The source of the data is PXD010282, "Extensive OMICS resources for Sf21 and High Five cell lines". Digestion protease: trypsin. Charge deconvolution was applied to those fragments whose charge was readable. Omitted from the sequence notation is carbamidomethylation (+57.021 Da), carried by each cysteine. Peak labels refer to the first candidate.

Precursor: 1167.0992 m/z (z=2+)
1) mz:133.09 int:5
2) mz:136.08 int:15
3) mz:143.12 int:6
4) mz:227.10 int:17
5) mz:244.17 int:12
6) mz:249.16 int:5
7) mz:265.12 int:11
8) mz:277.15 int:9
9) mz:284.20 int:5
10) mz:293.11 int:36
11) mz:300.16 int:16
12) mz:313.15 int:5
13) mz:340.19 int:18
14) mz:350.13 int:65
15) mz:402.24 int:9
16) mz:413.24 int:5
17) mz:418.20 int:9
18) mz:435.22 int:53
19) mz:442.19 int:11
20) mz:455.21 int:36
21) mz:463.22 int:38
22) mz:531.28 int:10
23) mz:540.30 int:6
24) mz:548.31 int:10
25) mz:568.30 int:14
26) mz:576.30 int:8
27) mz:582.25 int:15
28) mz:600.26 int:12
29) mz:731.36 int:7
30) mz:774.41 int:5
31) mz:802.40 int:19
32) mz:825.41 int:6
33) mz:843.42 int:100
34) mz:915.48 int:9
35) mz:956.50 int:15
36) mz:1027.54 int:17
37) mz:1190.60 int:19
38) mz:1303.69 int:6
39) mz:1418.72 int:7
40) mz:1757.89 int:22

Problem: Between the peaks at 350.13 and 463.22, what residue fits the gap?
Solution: The interval measures 113.09 and matches leucine or isoleucine (L/I), residue mass 113.08.

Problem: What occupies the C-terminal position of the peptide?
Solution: It is lysine (K).

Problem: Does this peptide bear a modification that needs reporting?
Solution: Nope.

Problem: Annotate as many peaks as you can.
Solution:
y2	244.17
y4	402.24
y5	531.28
y8	843.42
y9	956.50
y10	1027.54
y11	1190.60
y12	1303.69
y13	1418.72
y16	1757.89
b2	293.11
b3	350.13
b4	463.22
b5	576.30
b7	802.40
b8	915.48
y8-H2O	825.41
a2	265.12
a4	435.22
a5	548.31
a7	774.41
internal PE	227.10
internal IY-CO	249.16
internal IY	277.15
internal GII	284.20
internal EGI	300.16
internal PSQ	313.15
internal IPE	340.19
internal EGII	413.24
internal PSQE	442.19
internal PELD	455.21
internal PELDI	568.30
internal PSQESA	600.26
internal PELDIY	731.36
immonium Y	136.08

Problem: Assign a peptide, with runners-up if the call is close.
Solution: YEGIIPELDIYAIPSQESAPK
Probability: 0.99
Runners-up: none in contention

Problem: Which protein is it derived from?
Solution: Phosphatidylinositol 5-phosphate 4-kinase type-2 alpha isoform X1 (LOC118273909, A0A2H1VTJ3, Spodoptera frugiperda), residues 397 to 417; it is shared, with other genes numbering 1.